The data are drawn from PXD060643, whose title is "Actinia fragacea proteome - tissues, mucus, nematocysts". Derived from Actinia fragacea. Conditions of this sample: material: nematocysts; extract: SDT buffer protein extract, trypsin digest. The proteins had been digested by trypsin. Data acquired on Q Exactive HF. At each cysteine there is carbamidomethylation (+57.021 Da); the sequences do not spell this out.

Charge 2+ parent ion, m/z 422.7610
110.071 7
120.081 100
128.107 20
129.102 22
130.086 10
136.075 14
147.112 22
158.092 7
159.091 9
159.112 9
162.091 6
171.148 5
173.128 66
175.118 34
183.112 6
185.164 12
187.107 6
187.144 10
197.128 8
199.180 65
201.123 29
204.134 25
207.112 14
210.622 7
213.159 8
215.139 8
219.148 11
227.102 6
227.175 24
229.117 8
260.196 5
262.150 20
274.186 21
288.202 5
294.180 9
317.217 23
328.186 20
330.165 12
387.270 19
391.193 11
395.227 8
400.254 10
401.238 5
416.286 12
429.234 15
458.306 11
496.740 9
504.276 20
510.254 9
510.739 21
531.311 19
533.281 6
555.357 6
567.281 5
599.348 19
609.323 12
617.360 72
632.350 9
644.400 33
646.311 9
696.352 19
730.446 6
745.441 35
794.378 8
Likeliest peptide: VTLDVIGK (prob. 99%)
Chemical formula: C38H69N9O12
Theoretical neutral mass: 843.5066 Da
Precursor mass error: +1.0 ppm
Bond coverage: 7 of 7
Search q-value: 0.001
Observed mass: 843.507 Da
Residues whose order the peaks leave open: none
Matched peaks:
- 173.128: a2
- 745.441: y7
- 644.400: y6
- 201.123: b2
- 204.134: y2
- 317.217: y3
- 129.102: y1-H2O
- 147.112: y1
- 328.186: LDV internal
- 531.311: y5
- 429.234: b4
- 330.165: TLD internal
- 416.286: y4
- 130.086: y1-NH3
- 183.112: b2-H2O
- 187.107: y2-NH3
- 401.238: a4
Likely also present: FSVDTFK [z=2] - y2 294.180, y3 395.227, y4 510.254, y5 609.323, y6 696.352